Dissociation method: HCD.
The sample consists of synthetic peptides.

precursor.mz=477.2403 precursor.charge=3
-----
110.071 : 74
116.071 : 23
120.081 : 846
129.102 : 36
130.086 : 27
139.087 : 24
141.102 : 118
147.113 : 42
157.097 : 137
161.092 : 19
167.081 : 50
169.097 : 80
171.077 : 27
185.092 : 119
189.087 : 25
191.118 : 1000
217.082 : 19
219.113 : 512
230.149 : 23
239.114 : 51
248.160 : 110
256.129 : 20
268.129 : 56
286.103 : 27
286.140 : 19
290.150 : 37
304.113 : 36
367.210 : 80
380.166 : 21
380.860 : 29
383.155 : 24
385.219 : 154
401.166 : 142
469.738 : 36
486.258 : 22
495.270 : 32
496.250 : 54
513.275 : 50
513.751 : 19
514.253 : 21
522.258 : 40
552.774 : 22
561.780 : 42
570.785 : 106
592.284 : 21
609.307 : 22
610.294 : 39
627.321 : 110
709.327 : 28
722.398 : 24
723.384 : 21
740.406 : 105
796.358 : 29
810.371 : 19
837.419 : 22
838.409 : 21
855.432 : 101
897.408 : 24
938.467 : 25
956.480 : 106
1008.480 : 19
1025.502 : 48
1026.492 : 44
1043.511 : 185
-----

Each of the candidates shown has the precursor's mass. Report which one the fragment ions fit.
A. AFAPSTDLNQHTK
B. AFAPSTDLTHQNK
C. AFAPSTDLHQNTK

Answer: A (AFAPSTDLNQHTK). Match counts for b and y ions: 13 for A, 10 for B and 11 for C.

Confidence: 0.99
Fragment annotation: {"191.118": "a2", "120.081": "imm(F)", "219.113": "b2", "1043.511": "y9", "385.219": "y3", "401.166": "internal PSTD", "157.097": "internal PS-28", "185.092": "internal PS", "141.102": "internal AP-28", "627.321": "y5", "248.160": "y2", "956.480": "y8", "570.785": "y10^2", "740.406": "y6", "855.432": "y7", "367.210": "y3-18", "169.097": "internal AP", "110.071": "imm(H)", "268.129": "internal PST-18", "496.250": "y4-17", "239.114": "internal HT", "167.081": "internal PS-18", "513.275": "y4", "1025.502": "y9-18", "1026.492": "y9-17", "561.780": "y10-18^2", "147.113": "y1", "522.258": "y9^2", "610.294": "y5-17", "290.150": "b3", "304.113": "internal STD", "469.738": "y8-18^2", "129.102": "y1-18", "495.270": "y4-18", "380.860": "y10^3", "171.077": "internal ST-18", "130.086": "y1-17", "286.103": "internal STD-18", "938.467": "y8-18", "189.087": "internal ST", "722.398": "y6-18", "116.071": "y2-17^2", "230.149": "y2-18", "837.419": "y7-18", "609.307": "y5-18", "838.409": "y7-17", "380.166": "internal NQH", "514.253": "internal PSTDL", "723.384": "y6-17", "256.129": "internal APS", "286.140": "internal PST", "161.092": "internal ST-28", "513.751": "y9-17^2", "217.082": "internal TD"}